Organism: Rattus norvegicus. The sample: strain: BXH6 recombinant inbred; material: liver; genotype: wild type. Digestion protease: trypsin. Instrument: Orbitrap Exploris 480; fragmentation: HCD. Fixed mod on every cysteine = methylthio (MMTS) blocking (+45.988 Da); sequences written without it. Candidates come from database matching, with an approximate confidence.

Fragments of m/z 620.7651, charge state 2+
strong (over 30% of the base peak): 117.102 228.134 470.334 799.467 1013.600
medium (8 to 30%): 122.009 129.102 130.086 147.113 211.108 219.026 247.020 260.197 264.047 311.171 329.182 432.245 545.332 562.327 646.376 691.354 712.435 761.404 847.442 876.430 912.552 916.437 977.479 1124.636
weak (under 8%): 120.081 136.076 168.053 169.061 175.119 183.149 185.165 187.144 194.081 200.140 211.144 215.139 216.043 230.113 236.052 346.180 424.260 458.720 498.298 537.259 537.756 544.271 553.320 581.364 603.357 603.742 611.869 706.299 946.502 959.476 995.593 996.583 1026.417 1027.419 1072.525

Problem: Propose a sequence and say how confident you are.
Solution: CNTDDTIGDLK (99%)

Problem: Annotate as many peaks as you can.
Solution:
122.009 a1
129.102 y1-18
130.086 y1-17
147.113 y1
236.052 a2
247.020 b2-17
260.197 y2
264.047 b2
432.245 y4
537.259 y10-18^2+
537.756 y10-17^2+
545.332 y5
646.376 y6
761.404 y7
876.430 y8
959.476 y9-18
977.479 y9
Looks chimeric with: VQTLSNQPLLK, 2+, precursor 620.87. Ions: b2 228.134, b3 329.182, y4 470.334, y6 712.435, y7 799.467, y8 912.552, y9 1013.600